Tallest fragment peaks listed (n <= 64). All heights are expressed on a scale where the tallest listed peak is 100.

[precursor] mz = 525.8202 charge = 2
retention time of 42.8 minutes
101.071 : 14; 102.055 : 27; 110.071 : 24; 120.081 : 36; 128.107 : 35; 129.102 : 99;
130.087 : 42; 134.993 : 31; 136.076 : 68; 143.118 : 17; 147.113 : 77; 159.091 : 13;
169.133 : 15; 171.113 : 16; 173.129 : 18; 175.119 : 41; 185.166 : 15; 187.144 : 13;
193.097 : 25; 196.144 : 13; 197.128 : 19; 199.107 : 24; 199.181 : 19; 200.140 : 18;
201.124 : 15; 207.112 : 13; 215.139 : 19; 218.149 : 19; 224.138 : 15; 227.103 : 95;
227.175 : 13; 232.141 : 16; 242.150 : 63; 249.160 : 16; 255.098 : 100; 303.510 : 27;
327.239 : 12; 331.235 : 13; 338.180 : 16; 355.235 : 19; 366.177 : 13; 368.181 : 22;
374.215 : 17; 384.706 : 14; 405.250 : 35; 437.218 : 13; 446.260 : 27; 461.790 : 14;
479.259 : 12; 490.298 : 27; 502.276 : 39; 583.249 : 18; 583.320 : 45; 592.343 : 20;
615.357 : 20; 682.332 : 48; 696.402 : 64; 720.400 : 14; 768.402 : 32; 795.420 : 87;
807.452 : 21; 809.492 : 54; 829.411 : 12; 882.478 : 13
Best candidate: AGILLHDIAK
Chance of being right: 0.99
Other possibilities: none close
PTMs: none; Chemical formula: C48H83N13O13; Intensity explained: 39%; Bond coverage: 9 of 9; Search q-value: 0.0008; Source protein: HD domain-containing protein (KB449_17785, A0ABT6TJ24); Precursor neutral mass: 1049.626 Da
Ions assigned:
  147.113 y1 +K
  218.149 y2 +A
  331.235 y3 +I
  446.260 y4 +D
  583.320 y5 +H
  696.402 y6 +L
  809.492 y7 +L
  405.250 y7 2+
  461.790 y8 2+ +I
  490.298 y9 2+ +G
  242.150 b3 +AGI
  355.235 b4 +L
  720.400 b7 +LHD
  129.102 y1-H2O
  130.087 y1-NH3
  200.140 y2-H2O
  201.124 y2-NH3
  224.138 b3-H2O
  101.071 a2
  327.239 a4
  366.177 internal LHD
  479.259 internal LLHD
  110.071 imm. H

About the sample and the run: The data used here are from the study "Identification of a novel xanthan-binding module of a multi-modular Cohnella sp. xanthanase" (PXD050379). Sample organism: Cohnella sp. Cleaved with trypsin. Instrument: Q Exactive HF; fragmentation: HCD.